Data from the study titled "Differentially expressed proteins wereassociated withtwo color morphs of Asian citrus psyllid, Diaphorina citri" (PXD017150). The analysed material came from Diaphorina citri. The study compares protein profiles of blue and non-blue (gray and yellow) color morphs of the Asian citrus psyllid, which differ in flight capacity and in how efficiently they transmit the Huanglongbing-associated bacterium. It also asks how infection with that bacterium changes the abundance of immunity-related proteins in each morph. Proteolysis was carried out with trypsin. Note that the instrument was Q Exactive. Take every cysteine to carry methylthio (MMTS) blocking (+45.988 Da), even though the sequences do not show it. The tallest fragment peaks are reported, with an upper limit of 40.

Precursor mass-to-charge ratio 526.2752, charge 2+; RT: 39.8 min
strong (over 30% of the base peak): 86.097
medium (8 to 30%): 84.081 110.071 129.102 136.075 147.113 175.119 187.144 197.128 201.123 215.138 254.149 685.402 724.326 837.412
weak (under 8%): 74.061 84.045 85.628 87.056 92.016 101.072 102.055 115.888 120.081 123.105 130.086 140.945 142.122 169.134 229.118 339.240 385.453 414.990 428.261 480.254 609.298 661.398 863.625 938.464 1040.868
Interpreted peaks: 175.119 (y1 +R); 480.254 (y4 +SAF); 609.298 (y5 +E); 724.326 (y6 +D); 837.412 (y7 +L); 938.464 (y8 +T); 215.138 (b2 +IT); 197.128 (b2-H2O); 187.144 (a2); 201.123 (internal LD-CO); 229.118 (internal LD); 74.061 (imm. T); 84.045 (imm. E-H2O); 86.097 (imm. L/I); 102.055 (imm. E); 120.081 (imm. F)
ID: ITLDESAFR
Confidence in the match: secure
Also possible: none
Formula: C46H74N12O16
Precursor mass error: +1.2 ppm
Explained intensity: 63%
Cleavages seen: 6 of 8
Protein match: Transaldolase (LOC103508316, A0A3Q0IVU8)